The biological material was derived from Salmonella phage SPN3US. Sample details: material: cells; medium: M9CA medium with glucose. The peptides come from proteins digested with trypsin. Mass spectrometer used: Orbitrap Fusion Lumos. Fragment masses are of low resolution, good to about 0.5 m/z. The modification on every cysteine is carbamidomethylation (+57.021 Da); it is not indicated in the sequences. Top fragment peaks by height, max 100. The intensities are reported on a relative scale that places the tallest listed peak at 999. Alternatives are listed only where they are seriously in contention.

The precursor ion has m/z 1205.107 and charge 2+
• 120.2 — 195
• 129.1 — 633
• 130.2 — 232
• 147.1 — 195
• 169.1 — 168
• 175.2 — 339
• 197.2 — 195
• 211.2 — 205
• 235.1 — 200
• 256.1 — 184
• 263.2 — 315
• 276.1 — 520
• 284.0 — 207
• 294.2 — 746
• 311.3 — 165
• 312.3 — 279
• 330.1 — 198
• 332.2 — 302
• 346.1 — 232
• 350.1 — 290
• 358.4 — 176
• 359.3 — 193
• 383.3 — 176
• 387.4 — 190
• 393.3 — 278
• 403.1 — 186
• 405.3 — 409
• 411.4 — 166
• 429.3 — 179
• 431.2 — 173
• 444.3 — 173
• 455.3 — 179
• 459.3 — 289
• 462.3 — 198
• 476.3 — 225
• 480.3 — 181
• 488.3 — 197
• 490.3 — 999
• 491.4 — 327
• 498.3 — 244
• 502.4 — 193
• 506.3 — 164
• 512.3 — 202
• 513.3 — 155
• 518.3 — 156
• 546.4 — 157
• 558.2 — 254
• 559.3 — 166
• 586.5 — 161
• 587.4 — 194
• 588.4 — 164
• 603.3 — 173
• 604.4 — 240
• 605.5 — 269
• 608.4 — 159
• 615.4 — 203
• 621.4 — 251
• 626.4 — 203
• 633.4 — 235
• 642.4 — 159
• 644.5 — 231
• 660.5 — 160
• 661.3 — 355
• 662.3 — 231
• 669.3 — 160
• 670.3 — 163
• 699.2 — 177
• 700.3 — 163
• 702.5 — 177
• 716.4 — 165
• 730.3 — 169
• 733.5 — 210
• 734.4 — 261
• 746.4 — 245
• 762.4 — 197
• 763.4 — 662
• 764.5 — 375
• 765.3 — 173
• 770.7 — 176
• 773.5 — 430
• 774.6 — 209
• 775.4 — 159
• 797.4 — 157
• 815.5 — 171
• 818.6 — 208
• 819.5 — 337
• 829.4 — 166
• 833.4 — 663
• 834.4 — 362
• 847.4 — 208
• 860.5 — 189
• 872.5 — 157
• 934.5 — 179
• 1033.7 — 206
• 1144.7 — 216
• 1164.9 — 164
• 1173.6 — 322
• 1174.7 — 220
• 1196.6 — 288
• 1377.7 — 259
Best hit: FKETDLVTVGNDAWATGNPVFK (prob. 99%)
PTMs: none
Elemental formula: C110H165N27O34
Calculated monoisotopic mass: 2408.2012 Da
Matched intensity: 31%
Bonds covered: 14 of 21
Precursor neutral mass: 2408.199 Da
Order not shown by the fragments: F1-K2, V7-T8, G10-A15
Explained peaks: y4 490.3 | y2 294.2 | y8 or b7 833.4 | y1-H2O 129.1 | b2 276.1 | b3 405.3 | y6 661.3 | y4 M+1 491.4 | y3 393.3 | b6 734.4 | b5 621.4 | y5 604.4 | b9 1033.7 | b4-H2O 488.3 | y7 762.4 | y1 147.1 | b8 934.5 | b5-H2O or y11²⁺ 603.3 | b7-H2O or y8-H2O 815.5 | b6-H2O 716.4 | b4 506.3 | y12²⁺ or b12²⁺ 660.5